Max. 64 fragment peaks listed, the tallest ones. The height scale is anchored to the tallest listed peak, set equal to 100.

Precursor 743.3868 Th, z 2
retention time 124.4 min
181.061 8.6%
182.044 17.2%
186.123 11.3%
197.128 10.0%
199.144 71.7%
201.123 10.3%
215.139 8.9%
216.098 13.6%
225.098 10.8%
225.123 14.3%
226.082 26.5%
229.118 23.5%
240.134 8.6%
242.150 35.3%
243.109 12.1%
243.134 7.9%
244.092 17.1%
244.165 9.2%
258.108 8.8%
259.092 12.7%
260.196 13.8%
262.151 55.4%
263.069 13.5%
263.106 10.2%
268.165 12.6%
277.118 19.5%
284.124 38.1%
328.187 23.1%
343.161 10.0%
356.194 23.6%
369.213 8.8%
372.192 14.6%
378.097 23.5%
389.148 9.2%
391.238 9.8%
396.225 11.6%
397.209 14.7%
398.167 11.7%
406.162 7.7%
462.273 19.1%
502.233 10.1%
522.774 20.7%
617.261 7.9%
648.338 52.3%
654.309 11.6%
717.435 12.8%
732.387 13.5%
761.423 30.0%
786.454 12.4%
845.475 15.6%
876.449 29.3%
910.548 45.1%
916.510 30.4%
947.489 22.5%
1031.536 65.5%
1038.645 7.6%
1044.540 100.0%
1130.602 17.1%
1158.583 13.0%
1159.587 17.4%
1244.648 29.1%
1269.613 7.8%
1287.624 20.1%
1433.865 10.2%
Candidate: VVENPADIGEAMLK
How sure: firm
Competing matches: none
Modifications: none
Molecular formula: C64H108N16O22S
Theoretical neutral mass: 1484.7545 Da
Precursor mass error: +3.1 ppm
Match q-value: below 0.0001
From protein: Succinate--CoA ligase [ADP-forming] subunit alpha (sucD, Q8KFQ3)
Residues: 282-295
Protein's organism: Chlorobaculum tepidum
Residues the ladder does not order: G9-E10, L13-K14
Annotation: 199.144 (b2) | 258.108 (GEA internal) | 260.196 (y2) | 284.124 (PAD internal) | 328.187 (b3) | 343.161 (VEN internal) | 389.148 (GEAM internal) | 391.238 (y3) | 397.209 (PADI internal) | 398.167 (NPAD internal) | 462.273 (y4) | 522.774 (y10^2) | 648.338 (y6) | 761.423 (y7) | 876.449 (y8) | 947.489 (y9) | 1044.540 (y10) | 1158.583 (y11) | 1159.587 (y11 13C) | 1269.613 (y12-H2O) | 1287.624 (y12)
Likely interfering peptide: IQNVNAIEILDSR (2+), giving 242.150 (b2) | 262.151 (y2) | 356.194 (b3) | 732.387 (y6) | 845.475 (y7) | 916.510 (y8)

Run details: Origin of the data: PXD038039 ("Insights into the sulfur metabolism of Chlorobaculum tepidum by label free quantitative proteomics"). The material is from Chlorobaculum tepidum TLS. The sample: material: whole cell lysate; time: 40 hours post incubation. Protein digestion was performed with trypsin. Frag. method: HCD.